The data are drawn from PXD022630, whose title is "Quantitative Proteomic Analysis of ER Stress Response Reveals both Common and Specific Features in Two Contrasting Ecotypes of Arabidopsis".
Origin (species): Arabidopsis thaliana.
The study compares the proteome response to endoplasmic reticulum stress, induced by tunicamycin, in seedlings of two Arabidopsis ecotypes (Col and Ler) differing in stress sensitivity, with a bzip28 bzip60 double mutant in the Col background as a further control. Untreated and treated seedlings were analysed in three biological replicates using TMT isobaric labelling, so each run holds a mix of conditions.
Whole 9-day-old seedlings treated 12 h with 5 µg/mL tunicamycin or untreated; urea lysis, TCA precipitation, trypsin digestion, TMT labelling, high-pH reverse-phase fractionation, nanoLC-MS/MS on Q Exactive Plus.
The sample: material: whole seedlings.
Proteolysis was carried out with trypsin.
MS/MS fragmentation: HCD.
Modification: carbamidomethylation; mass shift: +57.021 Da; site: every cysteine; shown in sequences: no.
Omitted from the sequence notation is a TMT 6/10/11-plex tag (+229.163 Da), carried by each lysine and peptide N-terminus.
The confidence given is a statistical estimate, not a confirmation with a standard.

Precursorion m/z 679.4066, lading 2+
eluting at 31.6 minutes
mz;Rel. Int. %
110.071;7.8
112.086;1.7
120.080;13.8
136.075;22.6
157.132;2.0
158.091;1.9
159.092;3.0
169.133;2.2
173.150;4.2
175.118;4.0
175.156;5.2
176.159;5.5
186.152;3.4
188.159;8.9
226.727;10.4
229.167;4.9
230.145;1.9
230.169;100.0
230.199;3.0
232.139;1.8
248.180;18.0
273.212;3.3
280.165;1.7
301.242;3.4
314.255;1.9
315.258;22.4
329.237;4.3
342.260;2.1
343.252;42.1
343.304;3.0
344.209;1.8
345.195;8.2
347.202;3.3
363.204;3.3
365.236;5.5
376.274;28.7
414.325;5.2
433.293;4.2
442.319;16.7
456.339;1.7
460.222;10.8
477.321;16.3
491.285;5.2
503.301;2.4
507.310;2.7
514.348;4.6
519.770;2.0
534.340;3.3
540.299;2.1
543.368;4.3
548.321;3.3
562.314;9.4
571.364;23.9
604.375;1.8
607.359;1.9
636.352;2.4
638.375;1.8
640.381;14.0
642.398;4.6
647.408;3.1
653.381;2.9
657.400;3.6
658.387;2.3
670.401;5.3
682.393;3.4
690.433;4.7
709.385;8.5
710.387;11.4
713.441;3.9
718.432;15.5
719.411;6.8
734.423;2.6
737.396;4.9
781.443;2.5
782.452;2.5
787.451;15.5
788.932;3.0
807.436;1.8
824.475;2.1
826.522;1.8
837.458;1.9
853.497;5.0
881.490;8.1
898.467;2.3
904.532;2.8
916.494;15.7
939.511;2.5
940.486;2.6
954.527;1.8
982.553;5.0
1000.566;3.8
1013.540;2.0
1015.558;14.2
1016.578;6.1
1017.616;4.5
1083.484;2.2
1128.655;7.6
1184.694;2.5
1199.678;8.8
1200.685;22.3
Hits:
- LVEFYTK | secure
Modifications: only the fixed ones | Chemical formula: C60[13C]8H106N10[15N]2O16 | Calculated mass: 1356.8059 Da | Precursor mass error: -5.3 ppm | Matched intensity: 54% | Backbone bonds with an ion: 6 of 6 | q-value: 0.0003
What each peak is: 120.080 -> immonium F, 136.075 -> immonium Y, 230.169 -> tag ion, 315.258 -> a1, 343.252 -> b1, 376.274 -> y1, 414.325 -> a2, 442.319 -> b2, 477.321 -> y2, 543.368 -> a3, 571.364 -> b3, 640.381 -> y3, 670.401 -> prec-H2O++, 690.433 -> a4, 718.432 -> b4, 787.451 -> y4, 853.497 -> a5, 881.490 -> b5, 916.494 -> y5, 1015.558 -> y6, 1016.578 -> y6 M+1